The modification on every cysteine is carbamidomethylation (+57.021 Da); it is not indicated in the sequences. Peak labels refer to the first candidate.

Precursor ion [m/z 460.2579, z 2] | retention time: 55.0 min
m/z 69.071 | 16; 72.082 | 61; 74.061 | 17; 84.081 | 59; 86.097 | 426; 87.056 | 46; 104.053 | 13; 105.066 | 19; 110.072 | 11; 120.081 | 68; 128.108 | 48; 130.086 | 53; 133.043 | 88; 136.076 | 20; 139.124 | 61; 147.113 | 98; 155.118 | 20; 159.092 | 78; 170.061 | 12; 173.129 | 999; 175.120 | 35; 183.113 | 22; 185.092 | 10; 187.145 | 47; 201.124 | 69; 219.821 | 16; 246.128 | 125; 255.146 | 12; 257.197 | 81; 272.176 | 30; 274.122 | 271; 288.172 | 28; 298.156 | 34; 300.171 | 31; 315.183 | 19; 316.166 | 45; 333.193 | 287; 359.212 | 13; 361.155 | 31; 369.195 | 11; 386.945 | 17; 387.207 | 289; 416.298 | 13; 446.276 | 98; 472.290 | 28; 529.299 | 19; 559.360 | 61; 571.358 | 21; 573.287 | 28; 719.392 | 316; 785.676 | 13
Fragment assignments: immonium K-NH3 (84.081); immonium L/I (86.097); y1-NH3+ (130.086); immonium C(cam) (133.043); y1+ (147.113); immonium W (159.092); a2+ (173.129); b2-H2O+ (183.113); b2+ (201.124); IC-CO internal (246.128); LW-CO internal (272.176); IC internal (274.122); LW internal (300.171); y2-H2O+ (315.183); y2-NH3+ (316.166); y2+ (333.193); b3+ (361.155); ICL internal (387.207); y3+ (446.276); y4+ (559.360); CLLW internal (573.287); y5+ (719.392)
Leading candidate: SICLLWK
Estimated confidence: high, 99%
Chemical formula: C43H70N10O10S; Monoisotopic mass: 918.4997 Da; Mass error: +1.7 ppm; Explained intensity: 81%; Cleavages seen: 5 of 6; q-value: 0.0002; Stretches of unproven order: S1-I2

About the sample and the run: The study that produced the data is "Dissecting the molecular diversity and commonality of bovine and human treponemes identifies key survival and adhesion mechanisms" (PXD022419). Sample conditions: organism: Treponema phagedenis; material: cell pellet. Peptides were generated by digestion with trypsin. Spectra were acquired on Q Exactive.